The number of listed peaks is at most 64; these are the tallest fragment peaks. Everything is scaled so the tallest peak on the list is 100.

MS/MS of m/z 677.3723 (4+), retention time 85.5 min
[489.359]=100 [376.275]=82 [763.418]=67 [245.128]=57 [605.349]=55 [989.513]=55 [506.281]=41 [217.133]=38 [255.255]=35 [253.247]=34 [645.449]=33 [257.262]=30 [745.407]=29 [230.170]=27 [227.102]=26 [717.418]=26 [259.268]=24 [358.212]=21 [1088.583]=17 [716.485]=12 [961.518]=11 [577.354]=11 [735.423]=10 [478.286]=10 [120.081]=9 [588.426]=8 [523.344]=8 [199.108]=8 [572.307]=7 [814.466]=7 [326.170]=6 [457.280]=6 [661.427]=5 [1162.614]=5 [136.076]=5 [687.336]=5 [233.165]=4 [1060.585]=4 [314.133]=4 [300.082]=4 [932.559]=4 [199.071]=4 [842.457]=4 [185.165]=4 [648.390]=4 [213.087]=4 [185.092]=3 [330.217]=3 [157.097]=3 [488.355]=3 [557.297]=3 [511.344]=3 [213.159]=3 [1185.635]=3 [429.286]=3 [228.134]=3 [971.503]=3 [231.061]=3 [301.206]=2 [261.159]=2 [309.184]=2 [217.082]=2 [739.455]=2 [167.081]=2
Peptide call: [+229.1629]-EFVASPEVPFIVDDSEAGVLK[+229.1629]
Match confidence: 0.99
Precursor mass error: +1.2 ppm
Intensity explained: 80%
Backbone bonds with an ion: 13 of 20
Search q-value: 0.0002
Neutral mass: 2705.460 Da
Order not shown by the fragments: E1-F2, A4-S5, P6-E7, F10-V12, S15-E16
Explained peaks: 120.081 [Imm-F], 157.097 [GV internal], 167.081 [SP-H2O internal], 185.092 [SP internal], 185.165 [IV-CO internal], 199.071 [SE-H2O internal], 199.108 [PE-CO internal], 213.159 [IV internal], 217.082 [SE internal], 217.133 [PF-CO internal], 227.102 [PE internal], 228.134 [AGV internal], 230.170 [intact tag], 231.061 [DD internal], 233.165 [FI-CO internal], 245.128 [PF internal], 261.159 [FI internal], 314.133 [SPE internal], 326.170 [PEV internal], 358.212 [PFI internal], 376.275 [y1], 457.280 [VPFI internal], 478.286 [a2], 489.359 [y2], 506.281 [b2], 572.307 [PFIVD internal], 577.354 [a3], 588.426 [y3], 605.349 [b3], 645.449 [y4], 687.336 [PFIVDD internal], 716.485 [y5], 735.423 [a5], 745.407 [b5-H2O], 763.418 [b5], 842.457 [b6-H2O], 932.559 [y7], 961.518 [a7], 971.503 [b7-H2O], 989.513 [b7], 1060.585 [a8], 1088.583 [b8], 1162.614 [y9], 1185.635 [b9]

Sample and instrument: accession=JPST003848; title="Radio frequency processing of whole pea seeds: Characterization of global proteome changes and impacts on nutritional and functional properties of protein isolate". Organism of origin: Lathyrus oleraceus subsp. oleraceus. Sample conditions: material: seed protein isolate. Proteins were cut into peptides with trypsin. Instrument used: Q Exactive.